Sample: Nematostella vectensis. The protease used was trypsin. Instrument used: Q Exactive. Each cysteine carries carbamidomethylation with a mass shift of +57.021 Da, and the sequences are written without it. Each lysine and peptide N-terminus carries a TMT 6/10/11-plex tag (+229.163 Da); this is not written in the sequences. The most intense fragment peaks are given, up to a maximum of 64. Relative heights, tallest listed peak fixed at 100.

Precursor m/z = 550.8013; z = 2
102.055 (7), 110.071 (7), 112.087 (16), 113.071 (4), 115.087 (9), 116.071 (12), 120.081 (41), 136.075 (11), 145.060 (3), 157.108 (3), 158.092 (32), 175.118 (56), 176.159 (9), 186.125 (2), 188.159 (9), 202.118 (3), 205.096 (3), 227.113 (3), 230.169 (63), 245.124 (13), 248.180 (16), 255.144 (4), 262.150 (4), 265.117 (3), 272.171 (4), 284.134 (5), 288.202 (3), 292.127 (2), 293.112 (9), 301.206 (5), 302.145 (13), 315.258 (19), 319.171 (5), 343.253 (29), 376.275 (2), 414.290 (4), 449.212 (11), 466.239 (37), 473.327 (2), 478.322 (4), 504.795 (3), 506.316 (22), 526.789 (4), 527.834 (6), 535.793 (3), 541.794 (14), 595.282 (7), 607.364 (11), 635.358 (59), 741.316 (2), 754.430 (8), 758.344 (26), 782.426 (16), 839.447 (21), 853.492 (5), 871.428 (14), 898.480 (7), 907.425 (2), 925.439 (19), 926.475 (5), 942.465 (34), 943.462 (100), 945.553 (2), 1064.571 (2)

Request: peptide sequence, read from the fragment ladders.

Converting the precursor at m/z 550.8013 (2+) to neutral mass gives 1099.588 Da.

y ions read from the C-terminal end; the starting point is water plus a proton (19.018):
y1 175.118: +156.100 = R
y2 262.150: +87.032 = S
y3 319.171: +57.021 = G
y4 466.239: +147.068 = F
y5 595.282: +129.043 = E
y6 758.344: +163.062 = Y
Delta (MH+ - last y): 342.25 = L/I with the terminal +229.16

Reading the b ions from the N-terminus, with a proton (1.007) as the start:
b1 343.253: +342.246 = L/I with the terminal +229.16
b2 506.316: +163.063 = Y
b3 635.358: +129.042 = E
b4 782.426: +147.068 = F
b5 839.447: +57.021 = G
b6 926.475: +87.028 = S
Whole peptide (MH+, less water) minus the last b ion: 156.11 = R

This spectrum was matched to LYEFGSR, which has a computed mass of 1099.586 Da. The masses do not tell L from I, so that choice is not read from the ladders.

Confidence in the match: near certain, 99%
Marked peaks: 102.055: immonium E, 112.087: immonium R-NH3, 120.081: immonium F, 136.075: immonium Y, 145.060: internal-GS, 157.108: y1-H2O, 158.092: y1-NH3, 175.118: y1, 205.096: internal-FG, 230.169: tag ion, 245.124: y2-NH3, 262.150: y2, 265.117: internal-YE-CO, 292.127: internal-FGS, 293.112: internal-YE, 302.145: y3-NH3, 315.258: a1, 319.171: y3, 343.253: b1, 449.212: y4-NH3, 466.239: y4, 478.322: a2, 506.316: b2, 541.794: precursor-H2O++, 595.282: y5, 607.364: a3, 635.358: b3, 741.316: y6-NH3, 754.430: a4, 758.344: y6, 782.426: b4, 839.447: b5, 898.480: a6, 926.475: b6